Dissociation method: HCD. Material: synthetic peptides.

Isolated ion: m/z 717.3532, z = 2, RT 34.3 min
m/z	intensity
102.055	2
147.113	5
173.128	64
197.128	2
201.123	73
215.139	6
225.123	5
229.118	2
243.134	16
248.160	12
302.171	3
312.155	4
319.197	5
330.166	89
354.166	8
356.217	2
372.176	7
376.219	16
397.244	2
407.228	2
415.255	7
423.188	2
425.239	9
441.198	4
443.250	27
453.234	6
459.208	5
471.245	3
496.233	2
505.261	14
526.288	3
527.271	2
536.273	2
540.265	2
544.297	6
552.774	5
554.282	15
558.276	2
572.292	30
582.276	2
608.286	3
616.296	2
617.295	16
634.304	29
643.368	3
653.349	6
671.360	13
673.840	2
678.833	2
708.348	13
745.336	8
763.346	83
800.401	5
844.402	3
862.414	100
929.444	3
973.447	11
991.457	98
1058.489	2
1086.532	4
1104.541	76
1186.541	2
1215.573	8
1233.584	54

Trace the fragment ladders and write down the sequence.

The 2+ precursor ion, m/z 717.3532, has neutral mass 1432.692 Da.

y series, read from the C-terminus, beginning at water plus a proton (19.018):
y1 147.113: +128.095 = K
y2 248.160: +101.047 = T
y3 319.197: +71.037 = A
y4 376.219: +57.022 = G
y5 505.261: +129.042 = E
y6 634.304: +129.043 = E
y7 763.346: +129.042 = E
y8 862.414: +99.068 = V
y9 991.457: +129.043 = E
y10 1104.541: +113.084 = L/I
y11 1233.584: +129.043 = E
From the final y ion to the full peptide (MH+): 200.12 = perhaps L/I + S, or T + V (order unknown)

b ions read from the N-terminal end; the starting point is a proton (1.007):
b2 201.123: +200.116 = perhaps L/I + S, or T + V (order unknown)
b3 330.166: +129.043 = E
b4 443.250: +113.084 = L/I
b5 572.292: +129.042 = E
b6 671.360: +99.068 = V
b7 800.401: +129.041 = E
b8 929.444: +129.043 = E
b9 1058.489: +129.045 = E
b 1186.541: +128.052 = perhaps Q, or A + G (order unknown)
The whole peptide (MH+ - H2O) lies 229.15 above the last b ion, matching perhaps K + T (order unknown)

Result: <200.116>ELEVEEEGATK, incomplete where a mass is shown. L = Leu or Ile.

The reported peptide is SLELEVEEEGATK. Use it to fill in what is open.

200.116 = SL (calculated 200.116)
Whole peptide: calculated 1432.693 Da, measured 1432.692.

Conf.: 0.99
Annotated peaks:
102.055,immonium E
147.113,y1
173.128,a2
201.123,b2
215.139,LE-CO internal
225.123,LE-H2O internal
229.118,EV internal
243.134,LE internal
248.160,y2
302.171,a3
312.155,b3-H2O
319.197,y3
330.166,b3
354.166,ELE-H2O internal
356.217,LEL internal
372.176,ELE internal
376.219,y4
415.255,a4
425.239,b4-H2O
443.250,b4
471.245,ELEV internal
496.233,y9²⁺
505.261,y5
544.297,a5
552.774,y10²⁺
554.282,b5-H2O
572.292,b5
608.286,y11-H2O²⁺
616.296,y6-H2O
617.295,y11²⁺
634.304,y6
643.368,a6
653.349,b6-H2O
671.360,b6
673.840,y12²⁺
708.348,parent-H2O²⁺
745.336,y7-H2O
763.346,y7
800.401,b7
844.402,y8-H2O
862.414,y8
929.444,b8
973.447,y9-H2O
991.457,y9
1058.489,b9
1086.532,y10-H2O
1104.541,y10
1186.541,b11
1215.573,y11-H2O
1233.584,y11